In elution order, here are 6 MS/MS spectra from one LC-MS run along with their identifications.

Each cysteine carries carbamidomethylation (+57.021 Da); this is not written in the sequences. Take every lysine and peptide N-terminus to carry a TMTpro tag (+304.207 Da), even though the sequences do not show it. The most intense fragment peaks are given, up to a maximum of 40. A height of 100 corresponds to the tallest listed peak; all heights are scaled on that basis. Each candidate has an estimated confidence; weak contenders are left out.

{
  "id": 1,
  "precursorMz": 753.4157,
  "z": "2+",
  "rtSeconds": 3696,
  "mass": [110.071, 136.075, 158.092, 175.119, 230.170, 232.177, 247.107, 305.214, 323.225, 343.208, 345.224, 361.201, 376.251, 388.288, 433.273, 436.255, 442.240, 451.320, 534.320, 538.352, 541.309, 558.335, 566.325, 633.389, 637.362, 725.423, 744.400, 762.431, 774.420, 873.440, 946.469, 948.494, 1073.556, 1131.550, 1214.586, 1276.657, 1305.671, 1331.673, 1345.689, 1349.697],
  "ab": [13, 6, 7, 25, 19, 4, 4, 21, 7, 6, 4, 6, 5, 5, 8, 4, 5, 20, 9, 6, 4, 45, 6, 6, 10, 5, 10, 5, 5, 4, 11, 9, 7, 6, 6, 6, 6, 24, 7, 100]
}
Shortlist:
- QTVEADVNGLR (prob. 99%)
Formula: C57[13C]7H109N17[15N]2O22 | Precursor error: -0.1 ppm | Backbone bonds with an ion: 7 of 10 | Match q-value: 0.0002 | Protein match: Keratin, type I cytoskeletal 16 (KRT16, P08779) | Residues the ladder does not order: A5-D6, V7-N8, G9-L10
What each peak is: 175.12 (y1); 345.22 (y3); 558.34 (y5); 744.40 (y7); 873.44 (y8); 1073.56 (y10); 433.27 (b1); 534.32 (b2); 633.39 (b3); 762.43 (b4); 948.49 (b6); 158.09 (y1-NH3); 442.24 (y4-NH3); 541.31 (y5-NH3); 305.21 (intact tag)

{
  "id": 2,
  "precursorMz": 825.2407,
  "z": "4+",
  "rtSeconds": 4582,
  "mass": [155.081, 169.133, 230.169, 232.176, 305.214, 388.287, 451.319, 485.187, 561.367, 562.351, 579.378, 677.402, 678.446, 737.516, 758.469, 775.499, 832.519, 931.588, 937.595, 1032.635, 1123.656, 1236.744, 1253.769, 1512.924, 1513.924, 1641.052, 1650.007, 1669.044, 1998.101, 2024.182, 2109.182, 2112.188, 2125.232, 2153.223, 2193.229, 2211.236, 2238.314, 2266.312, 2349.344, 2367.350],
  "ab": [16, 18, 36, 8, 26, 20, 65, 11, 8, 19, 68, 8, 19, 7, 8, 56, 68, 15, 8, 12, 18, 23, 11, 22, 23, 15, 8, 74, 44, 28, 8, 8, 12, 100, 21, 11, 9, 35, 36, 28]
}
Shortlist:
- KEAGELKPEEEITVGPVQK (prob. 99%)
Formula: C123[13C]28H253N27[15N]8O44 | Precursor error: -0.0 ppm | Backbone bonds with an ion: 14 of 18 | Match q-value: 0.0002 | Protein match: Coatomer subunit beta (Copb1, Q9JIF7) | Residues the ladder does not order: E2-A3, G4-E5, P8-E10
What each peak is: 451.32 (y1); 579.38 (y2); 678.45 (y3); 775.50 (y4); 832.52 (y5); 931.59 (y6); 1032.64 (y7); 737.52 (b1); 937.60 (b3); 1123.66 (b5); 1236.74 (b6); 1669.04 (b7); 2024.18 (b10); 2153.22 (b11); 2266.31 (b12); 2367.35 (b13); 561.37 (y2-H2O); 562.35 (y2-NH3); 758.47 (y4-NH3); 2349.34 (b13-H2O); 1641.05 (a7); 2125.23 (a11); 2238.31 (a12); 155.08 (int. GP); 485.19 (int. PEEE); 305.21 (intact tag)

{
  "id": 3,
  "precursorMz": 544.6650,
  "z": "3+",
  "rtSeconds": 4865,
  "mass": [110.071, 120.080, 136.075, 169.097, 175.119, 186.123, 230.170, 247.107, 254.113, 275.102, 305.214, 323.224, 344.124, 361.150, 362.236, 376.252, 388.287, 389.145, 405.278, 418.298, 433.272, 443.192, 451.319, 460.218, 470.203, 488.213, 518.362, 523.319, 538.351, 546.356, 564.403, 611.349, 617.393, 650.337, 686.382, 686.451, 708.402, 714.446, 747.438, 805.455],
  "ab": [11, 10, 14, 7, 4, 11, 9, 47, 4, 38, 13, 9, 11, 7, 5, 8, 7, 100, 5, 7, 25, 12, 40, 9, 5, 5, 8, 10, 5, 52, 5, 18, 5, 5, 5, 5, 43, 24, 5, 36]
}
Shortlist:
- GAIPALPPCK (prob. 99%)
Formula: C62[13C]14H128N14[15N]4O18S | Precursor error: +0.4 ppm | Backbone bonds with an ion: 8 of 9 | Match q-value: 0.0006 | Protein match: Mitochondrial-processing peptidase subunit beta (Pmpcb, Q9CXT8) | Residues the ladder does not order: P4-A5
What each peak is: 451.32 (y1); 611.35 (y2); 708.40 (y3); 805.46 (y4); 362.24 (b1); 433.27 (b2); 546.36 (b3); 714.45 (b5); 405.28 (a2); 518.36 (a3); 686.45 (a5); 305.21 (intact tag)

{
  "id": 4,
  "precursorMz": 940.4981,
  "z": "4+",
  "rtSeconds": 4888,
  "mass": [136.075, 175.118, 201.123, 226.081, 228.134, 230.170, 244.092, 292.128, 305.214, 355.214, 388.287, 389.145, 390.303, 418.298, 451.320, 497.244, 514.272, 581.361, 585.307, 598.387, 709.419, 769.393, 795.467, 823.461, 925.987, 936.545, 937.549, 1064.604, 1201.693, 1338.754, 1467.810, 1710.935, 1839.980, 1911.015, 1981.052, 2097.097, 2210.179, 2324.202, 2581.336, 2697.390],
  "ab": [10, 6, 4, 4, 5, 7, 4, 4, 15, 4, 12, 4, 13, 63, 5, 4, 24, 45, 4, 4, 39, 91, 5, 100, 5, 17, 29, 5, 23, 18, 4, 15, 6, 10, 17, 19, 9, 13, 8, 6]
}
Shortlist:
- IYQNIQDGSLDLNAAESGVQHKPSAPQGGR (prob. 90%)
Formula: C149[13C]14H262N44[15N]4O53 | Precursor error: +0.0 ppm | Backbone bonds with an ion: 13 of 29 | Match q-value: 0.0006 | Protein match: Ras-related protein Rab-14 (Rab14, Q91V41) | Residues the ladder does not order: D7-N13, A14-Q20, P23-S24, P26-G29
What each peak is: 175.12 (y1); 514.27 (y5); 585.31 (y6); 769.39 (y8); 1201.69 (y9); 1338.75 (y10); 1981.05 (y17); 418.30 (b1); 581.36 (b2); 709.42 (b3); 823.46 (b4); 936.55 (b5); 1064.60 (b6); 497.24 (y5-NH3); 390.30 (a1); 795.47 (a4); 201.12 (int. SL); 228.13 (int. NI); 244.09 (int. QD); 292.13 (int. YQ); 136.08 (imm Y); 305.21 (intact tag)

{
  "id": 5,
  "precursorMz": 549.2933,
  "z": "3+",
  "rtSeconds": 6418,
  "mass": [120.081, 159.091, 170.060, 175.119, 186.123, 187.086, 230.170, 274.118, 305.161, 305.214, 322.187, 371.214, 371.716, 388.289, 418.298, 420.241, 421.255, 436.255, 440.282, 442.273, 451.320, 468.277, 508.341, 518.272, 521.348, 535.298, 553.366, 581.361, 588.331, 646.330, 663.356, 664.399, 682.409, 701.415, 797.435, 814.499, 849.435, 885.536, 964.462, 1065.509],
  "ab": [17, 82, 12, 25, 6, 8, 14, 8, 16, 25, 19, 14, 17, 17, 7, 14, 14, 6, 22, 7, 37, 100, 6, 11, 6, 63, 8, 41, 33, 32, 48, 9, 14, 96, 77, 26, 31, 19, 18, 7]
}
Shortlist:
- YITDWQNVFR (prob. 99%)
Formula: C71[13C]7H113N17[15N]2O20 | Precursor error: -0.2 ppm | Backbone bonds with an ion: 9 of 9 | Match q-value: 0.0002 | Protein match: Programmed cell death protein 6 (Pdcd6, P12815) | Residues the ladder does not order: none
What each peak is: 175.12 (y1); 322.19 (y2); 421.26 (y3); 535.30 (y4); 663.36 (y5); 849.44 (y6); 964.46 (y7); 1065.51 (y8); 468.28 (b1); 581.36 (b2); 682.41 (b3); 797.44 (b4); 305.16 (y2-NH3); 518.27 (y4-NH3); 646.33 (y5-NH3); 664.40 (b3-H2O); 440.28 (a1); 553.37 (a2); 120.08 (imm F); 159.09 (imm W); 305.21 (intact tag)
Probable second peptide in the scan: DPALLAVIPK/3 at m/z 549.02, with 451.32 (y1); 588.33 (b3); 701.42 (b4); 814.50 (b5); 885.54 (b6)

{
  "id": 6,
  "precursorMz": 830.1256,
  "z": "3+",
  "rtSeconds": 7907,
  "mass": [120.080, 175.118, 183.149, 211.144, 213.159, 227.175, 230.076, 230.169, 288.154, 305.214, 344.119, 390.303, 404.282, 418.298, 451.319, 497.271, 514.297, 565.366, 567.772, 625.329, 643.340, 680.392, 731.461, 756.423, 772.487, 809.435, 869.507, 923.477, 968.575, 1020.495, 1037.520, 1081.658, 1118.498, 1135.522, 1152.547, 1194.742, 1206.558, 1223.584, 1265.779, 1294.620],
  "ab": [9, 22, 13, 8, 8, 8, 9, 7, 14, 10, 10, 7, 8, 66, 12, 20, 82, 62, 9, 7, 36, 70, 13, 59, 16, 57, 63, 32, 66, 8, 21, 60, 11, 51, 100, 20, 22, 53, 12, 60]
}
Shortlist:
- LFDENNDAAILVLLEPIER (prob. 99%)
Formula: C106[13C]7H183N25[15N]2O35 | Precursor error: +0.2 ppm | Backbone bonds with an ion: 16 of 18 | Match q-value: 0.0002 | Protein match: Toll-like receptor 2 (Tlr2, Q9QUN7) | Residues the ladder does not order: P16-E18
What each peak is: 175.12 (y1); 514.30 (y4); 643.34 (y5); 756.42 (y6); 869.51 (y7); 968.58 (y8); 1081.66 (y9); 1194.74 (y10); 1265.78 (y11); 418.30 (b1); 565.37 (b2); 680.39 (b3); 809.44 (b4); 923.48 (b5); 1037.52 (b6); 1152.55 (b7); 1223.58 (b8); 1294.62 (b9); 497.27 (y4-NH3); 625.33 (y5-H2O); 1020.50 (b6-NH3); 1135.52 (b7-NH3); 1206.56 (b8-NH3); 390.30 (a1); 183.15 (int. PI-CO); 211.14 (int. PI); 213.16 (int. LV); 227.18 (int. IL); 230.08 (int. ND); 344.12 (int. NND); 120.08 (imm F); 305.21 (intact tag)

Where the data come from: Sample source (organism): Mus musculus. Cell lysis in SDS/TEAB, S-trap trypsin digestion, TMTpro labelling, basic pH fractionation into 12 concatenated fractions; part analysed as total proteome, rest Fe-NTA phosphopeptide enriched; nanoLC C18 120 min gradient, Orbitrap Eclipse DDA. Experimental condition: material: chondrocytes; extract: total protein (unenriched); fraction: 03. The peptides result from digestion with trypsin.